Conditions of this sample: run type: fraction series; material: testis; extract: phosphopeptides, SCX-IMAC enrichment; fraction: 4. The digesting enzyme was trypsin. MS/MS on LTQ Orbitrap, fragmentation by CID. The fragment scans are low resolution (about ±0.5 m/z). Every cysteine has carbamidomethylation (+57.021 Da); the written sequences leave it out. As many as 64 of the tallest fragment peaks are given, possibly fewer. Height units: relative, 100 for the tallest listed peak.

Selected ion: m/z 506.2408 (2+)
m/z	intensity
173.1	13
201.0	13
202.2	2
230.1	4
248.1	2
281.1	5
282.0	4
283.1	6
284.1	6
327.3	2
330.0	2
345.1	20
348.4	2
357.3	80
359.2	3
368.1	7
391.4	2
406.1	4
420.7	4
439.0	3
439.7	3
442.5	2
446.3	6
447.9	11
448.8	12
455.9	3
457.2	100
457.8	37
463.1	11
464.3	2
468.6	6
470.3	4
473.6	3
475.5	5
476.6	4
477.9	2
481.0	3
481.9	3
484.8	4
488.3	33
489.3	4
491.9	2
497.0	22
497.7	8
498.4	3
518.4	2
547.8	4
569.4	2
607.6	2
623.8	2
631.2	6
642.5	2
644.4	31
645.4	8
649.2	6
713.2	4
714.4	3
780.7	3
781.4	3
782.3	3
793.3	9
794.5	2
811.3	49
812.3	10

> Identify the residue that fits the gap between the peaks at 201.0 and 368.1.
The difference is 167.1, which corresponds to serine (S) with phosphorylation, residue mass 167.0.

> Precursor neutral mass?
1010.467 Da, obtained as 2 × (m/z − 1.00728).

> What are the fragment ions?
457.2 precursor-H3PO4 2+; 357.3 y7-H3PO4 2+; 811.3 y7; 644.4 y6; 497.0 precursor-H2O 2+; 345.1 y3; 173.1 a2; 201.0 b2; 463.1 y8 2+; 812.3 y7 13C; 793.3 y7-H2O; 645.4 y6 13C; 368.1 b3; 649.2 b6-H2O; 230.1 y2-H2O; 248.1 y2; 794.5 y7-H2O 13C

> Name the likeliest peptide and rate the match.
#1 SLS[+79.9663]PTTPTK	99%